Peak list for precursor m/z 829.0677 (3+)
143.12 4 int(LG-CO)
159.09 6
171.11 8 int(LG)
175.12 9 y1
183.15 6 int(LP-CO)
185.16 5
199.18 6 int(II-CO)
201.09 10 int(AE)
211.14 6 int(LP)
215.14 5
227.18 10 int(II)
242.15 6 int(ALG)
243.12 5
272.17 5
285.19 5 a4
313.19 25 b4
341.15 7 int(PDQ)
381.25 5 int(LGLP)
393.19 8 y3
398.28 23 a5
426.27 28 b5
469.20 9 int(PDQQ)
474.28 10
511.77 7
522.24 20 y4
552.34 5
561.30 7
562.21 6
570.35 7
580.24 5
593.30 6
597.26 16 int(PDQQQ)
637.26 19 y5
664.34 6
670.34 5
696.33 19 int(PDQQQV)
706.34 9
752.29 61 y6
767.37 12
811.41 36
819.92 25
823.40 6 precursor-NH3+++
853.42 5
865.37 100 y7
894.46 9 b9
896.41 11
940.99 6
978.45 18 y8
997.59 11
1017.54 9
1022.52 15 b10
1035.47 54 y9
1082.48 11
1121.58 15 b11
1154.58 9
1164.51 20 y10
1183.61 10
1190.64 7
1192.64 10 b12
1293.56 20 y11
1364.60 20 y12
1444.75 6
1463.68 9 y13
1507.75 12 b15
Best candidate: AALGLPDQQQVAEEGIIDDESMR
Estimated probability: 99%
Next best: none in contention
Mods: none; Chemical formula: C103H169N29O40S; Calculated mass: 2484.1802 Da; Share of listed intensity explained: 71%; Bonds covered: 15 of 22; Precursor neutral mass: 2484.181 Da; Order not fixed by the main ion series: A1-G4, P6-Q9, S21-M22

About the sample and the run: Sample origin: Arabidopsis thaliana. Sample conditions: material: cell suspension culture; extract: GSrhino affinity purification, on-bead digest. The protease here was trypsin. Acquisition was done on Q Exactive.